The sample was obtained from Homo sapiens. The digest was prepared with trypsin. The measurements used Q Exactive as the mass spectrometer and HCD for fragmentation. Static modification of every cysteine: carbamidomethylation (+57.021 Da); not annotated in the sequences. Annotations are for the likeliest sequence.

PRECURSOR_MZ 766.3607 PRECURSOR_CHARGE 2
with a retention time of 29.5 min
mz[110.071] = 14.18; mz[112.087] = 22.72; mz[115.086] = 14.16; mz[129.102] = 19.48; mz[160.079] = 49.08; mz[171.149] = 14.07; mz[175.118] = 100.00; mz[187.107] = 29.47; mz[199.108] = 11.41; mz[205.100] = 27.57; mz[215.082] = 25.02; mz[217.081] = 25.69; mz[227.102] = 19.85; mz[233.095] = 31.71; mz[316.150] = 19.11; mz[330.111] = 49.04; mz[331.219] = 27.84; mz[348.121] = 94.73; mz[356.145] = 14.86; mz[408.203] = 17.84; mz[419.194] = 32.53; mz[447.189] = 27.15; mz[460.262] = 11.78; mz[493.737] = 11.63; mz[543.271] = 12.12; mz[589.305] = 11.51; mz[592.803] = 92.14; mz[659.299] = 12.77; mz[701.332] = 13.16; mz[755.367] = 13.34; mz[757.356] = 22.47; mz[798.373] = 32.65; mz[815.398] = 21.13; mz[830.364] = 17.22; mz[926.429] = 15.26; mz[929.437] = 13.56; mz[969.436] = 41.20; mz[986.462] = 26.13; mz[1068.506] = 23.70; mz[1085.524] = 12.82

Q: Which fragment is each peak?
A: y1 +R (175.118) | y2 +R (331.219) | y3 +E (460.262) | y4 +E (589.305) | y6 +PE (815.398) | y6++ (408.203) | y7 +N (929.437) | y8 +G (986.462) | y8++ (493.737) | y9 +V (1085.524) | y9++ (543.271) | y10++ +V (592.803) | b2 +MT (233.095) | b3 +D (348.121) | b4 +V (447.189) | y6-NH3 (798.373) | y8-NH3 (969.436) | y9-NH3 (1068.506) | b2-H2O (215.082) | b3-H2O (330.111) | a2 (205.100) | a4 (419.194) | precursor-H2O++ (757.356) | PE-CO internal (199.108) | TD internal (217.081) | PE internal (227.102) | TDV internal (316.150) | PEE internal (356.145) | imm. R-NH3 (112.087)

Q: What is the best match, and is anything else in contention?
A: MTDVVGNPEEERR
Conf.: confident

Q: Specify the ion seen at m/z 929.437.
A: The ion y7 accounts for m/z 929.437: the last 7 residues (NPEEERR), charge 1+.